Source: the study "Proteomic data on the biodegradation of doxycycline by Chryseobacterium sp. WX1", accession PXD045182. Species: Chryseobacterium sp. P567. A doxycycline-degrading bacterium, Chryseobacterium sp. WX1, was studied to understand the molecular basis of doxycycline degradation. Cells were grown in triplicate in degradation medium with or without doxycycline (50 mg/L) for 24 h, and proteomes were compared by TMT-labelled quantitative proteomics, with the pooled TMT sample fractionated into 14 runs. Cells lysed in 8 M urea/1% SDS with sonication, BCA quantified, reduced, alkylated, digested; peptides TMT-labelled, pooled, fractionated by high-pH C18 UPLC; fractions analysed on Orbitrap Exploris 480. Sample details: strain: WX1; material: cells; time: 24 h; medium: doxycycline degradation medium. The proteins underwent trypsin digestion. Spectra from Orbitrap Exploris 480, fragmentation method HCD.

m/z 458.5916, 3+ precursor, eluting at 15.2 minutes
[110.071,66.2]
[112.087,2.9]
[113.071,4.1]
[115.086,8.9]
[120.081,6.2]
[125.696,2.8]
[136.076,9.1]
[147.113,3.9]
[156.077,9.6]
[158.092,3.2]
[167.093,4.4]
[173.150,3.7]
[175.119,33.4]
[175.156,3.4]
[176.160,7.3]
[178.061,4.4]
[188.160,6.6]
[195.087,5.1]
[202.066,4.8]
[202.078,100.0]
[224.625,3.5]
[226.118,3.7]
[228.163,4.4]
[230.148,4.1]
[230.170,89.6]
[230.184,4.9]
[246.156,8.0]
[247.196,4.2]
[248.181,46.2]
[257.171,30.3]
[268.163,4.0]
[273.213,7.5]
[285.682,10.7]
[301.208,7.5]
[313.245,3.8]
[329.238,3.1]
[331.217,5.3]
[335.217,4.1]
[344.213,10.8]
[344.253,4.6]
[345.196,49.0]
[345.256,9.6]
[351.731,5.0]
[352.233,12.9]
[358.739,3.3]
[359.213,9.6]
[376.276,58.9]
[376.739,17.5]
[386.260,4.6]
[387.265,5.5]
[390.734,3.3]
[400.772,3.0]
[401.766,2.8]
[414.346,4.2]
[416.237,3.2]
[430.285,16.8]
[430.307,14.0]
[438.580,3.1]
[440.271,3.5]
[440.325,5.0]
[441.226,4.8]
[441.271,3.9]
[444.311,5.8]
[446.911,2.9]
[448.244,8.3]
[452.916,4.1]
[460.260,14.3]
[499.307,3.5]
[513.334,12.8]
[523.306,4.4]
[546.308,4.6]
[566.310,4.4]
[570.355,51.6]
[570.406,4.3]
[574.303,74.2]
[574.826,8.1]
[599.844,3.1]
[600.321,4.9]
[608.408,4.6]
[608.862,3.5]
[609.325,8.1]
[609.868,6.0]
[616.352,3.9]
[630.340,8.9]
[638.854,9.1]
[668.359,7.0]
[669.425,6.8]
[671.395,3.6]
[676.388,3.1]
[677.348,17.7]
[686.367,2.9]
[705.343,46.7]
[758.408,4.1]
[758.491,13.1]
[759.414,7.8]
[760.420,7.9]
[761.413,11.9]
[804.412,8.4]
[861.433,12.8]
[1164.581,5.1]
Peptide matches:
1. [TMT6plex]-TENMVGHK[TMT6plex] - 99%
Monoisotopic mass: 1372.7539 Da
Precursor error: -0.7 ppm
Explained intensity: 43%
Cleavages seen: 7 of 7
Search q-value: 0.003
Observed mass: 1372.753 Da
Specificity: one end was not made by the enzyme
Stretches of unproven order: none
Peaks accounted for:
110.071  imm. H
230.170  tag ion
257.171  y2(2+)
285.682  y3(2+)
331.217  b1
335.217  y4(2+)
376.276  y1
452.916  p-NH3(3+)
460.260  b2
513.334  y2
546.308  a3
570.355  y3
574.303  b3
669.425  y4
677.348  a4
705.343  b4
804.412  b5
861.433  b6